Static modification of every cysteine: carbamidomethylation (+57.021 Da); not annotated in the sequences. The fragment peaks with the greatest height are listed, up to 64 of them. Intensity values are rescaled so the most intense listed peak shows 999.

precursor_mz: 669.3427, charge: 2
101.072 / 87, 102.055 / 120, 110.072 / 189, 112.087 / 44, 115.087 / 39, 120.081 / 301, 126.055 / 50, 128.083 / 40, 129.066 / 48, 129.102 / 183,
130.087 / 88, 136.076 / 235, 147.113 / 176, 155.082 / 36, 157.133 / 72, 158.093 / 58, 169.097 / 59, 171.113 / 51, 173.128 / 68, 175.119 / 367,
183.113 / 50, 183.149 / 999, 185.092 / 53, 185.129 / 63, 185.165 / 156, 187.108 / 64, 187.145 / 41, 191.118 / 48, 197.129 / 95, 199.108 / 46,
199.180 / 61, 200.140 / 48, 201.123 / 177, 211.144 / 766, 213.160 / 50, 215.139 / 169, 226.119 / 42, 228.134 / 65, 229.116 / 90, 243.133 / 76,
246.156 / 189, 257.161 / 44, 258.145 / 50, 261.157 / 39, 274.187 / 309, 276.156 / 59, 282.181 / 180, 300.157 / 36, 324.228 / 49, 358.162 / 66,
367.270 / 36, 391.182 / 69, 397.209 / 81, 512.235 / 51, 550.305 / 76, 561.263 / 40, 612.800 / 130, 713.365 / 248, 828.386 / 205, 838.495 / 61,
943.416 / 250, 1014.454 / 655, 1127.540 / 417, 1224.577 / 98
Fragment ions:
immonium E	102.055
immonium R-NH3	112.087
immonium F	120.081
immonium Y	136.076
internal-LA-CO	157.133
y1-NH3	158.093
y1	175.119
a2	183.149
internal-LA	185.129
b2	211.144
y2-NH3	257.161
y2	274.187
internal-PLA	282.181
internal-LAD	300.157
b3	324.228
internal-PLAD	397.209
internal-PLADD	512.235
y10++	612.800
y5	713.365
y6	828.386
y7	943.416
y8	1014.454
y9	1127.540
Likeliest peptide: LPLADDYFEVR
Assignment confidence: 0.99
Source protein: Histidine ammonia-lyase (haly-1, Q20502) | Precursor neutral mass: 1336.671 Da

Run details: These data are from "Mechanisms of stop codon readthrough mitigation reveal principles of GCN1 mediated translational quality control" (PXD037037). Organisms in this study: Caenorhabditis elegans and Homo sapiens. Digest: trypsin. Mass spectrometer: Q Exactive HF. Fragmentation method: HCD.